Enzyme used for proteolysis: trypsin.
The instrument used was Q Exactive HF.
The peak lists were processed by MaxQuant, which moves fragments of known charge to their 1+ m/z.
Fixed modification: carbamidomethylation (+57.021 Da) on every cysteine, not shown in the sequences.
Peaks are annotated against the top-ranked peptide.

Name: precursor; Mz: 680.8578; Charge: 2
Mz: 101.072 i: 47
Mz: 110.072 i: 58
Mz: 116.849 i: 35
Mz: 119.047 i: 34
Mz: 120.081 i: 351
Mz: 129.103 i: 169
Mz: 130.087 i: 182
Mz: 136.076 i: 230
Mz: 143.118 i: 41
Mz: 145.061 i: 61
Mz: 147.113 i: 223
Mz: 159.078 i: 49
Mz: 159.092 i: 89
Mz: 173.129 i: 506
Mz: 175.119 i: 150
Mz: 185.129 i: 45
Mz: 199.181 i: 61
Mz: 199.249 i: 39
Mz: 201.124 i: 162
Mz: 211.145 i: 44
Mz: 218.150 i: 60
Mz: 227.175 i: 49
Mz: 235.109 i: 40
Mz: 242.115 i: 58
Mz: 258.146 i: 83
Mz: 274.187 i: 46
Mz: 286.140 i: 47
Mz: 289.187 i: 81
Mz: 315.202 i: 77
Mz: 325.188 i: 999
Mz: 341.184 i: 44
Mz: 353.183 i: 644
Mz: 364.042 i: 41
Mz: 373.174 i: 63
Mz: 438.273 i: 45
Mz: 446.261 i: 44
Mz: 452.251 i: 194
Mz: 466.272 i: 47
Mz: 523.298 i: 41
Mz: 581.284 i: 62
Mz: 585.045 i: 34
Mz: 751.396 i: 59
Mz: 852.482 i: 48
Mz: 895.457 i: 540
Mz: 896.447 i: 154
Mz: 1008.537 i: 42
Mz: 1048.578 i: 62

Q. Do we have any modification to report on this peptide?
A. Yes, it is modified: cyclisation to pyroglutamate on the N-terminus.

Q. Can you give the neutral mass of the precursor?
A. 1359.701 Da, i.e. (m/z − 1.00728) × 2.

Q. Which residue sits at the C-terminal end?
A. Lysine, i.e. K.

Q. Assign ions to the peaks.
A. 147.113 -> y1 +K, 218.150 -> y2 +A, 289.187 -> y3 +A, 452.251 -> y4 +Y, 751.396 -> y7 +AVE, 895.457 -> y9 +GS, 1008.537 -> y10 +L, 353.183 -> b4, 466.272 -> b5 +L, 129.103 -> y1-H2O, 130.087 -> y1-NH3, 201.124 -> y2-NH3, 325.188 -> a4, 438.273 -> a5, 145.061 -> internal GS, 159.078 -> internal SA, 185.129 -> internal AL, 199.181 -> internal LL-CO, 227.175 -> internal LL, 235.109 -> internal YA, 258.146 -> internal LGS, 101.072 -> imm Q, 136.076 -> imm Y

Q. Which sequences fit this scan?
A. {"(-17.03)-QGALLGSAVEYAAK": 0.99}

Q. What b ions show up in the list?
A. b4 and b5.

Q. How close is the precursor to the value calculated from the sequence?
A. Theoretical m/z = 680.8590, thus error = -1.8 ppm.

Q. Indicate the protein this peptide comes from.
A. Ran guanine nucleotide release factor (SMACR_05916, A0A8S8ZTW3), residues 171 to 184.